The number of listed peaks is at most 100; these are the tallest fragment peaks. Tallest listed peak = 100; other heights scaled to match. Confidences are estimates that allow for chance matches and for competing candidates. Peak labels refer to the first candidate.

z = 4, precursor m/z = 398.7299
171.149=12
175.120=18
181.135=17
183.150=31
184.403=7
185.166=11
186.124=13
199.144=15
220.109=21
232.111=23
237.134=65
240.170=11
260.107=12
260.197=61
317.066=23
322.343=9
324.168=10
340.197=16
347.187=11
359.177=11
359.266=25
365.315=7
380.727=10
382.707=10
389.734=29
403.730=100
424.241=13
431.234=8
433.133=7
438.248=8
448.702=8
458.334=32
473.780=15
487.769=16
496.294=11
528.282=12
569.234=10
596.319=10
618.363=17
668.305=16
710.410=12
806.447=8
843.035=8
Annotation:
260.197  y(2)
359.266  y(3)
458.334  y(4)
618.363  y(5)
237.134  b(2)
324.168  b(3)
596.319  b(6)
347.187  b(7)++
806.447  b(8)
403.730  b(8)++
487.769  b(10)++
171.149  internal-VV-CO
186.124  internal-GK
199.144  internal-VV
232.111  internal-C(cam)V-CO
260.107  internal-C(cam)V
359.177  internal-C(cam)VV
Interpretation: VHSSGKPIPAC(cam)VVLK, firm
PTMs: carbamidomethylation on C11
Molecular formula: C71H122N20O19S
Monoisotopic mass: 1590.8916 Da
Error: -0.7 ppm
Share of listed intensity explained: 56%
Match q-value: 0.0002

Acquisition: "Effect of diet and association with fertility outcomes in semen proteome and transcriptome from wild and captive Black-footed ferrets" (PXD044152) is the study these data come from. The sample material stems from Mustela nigripes. Protein digestion was performed with trypsin.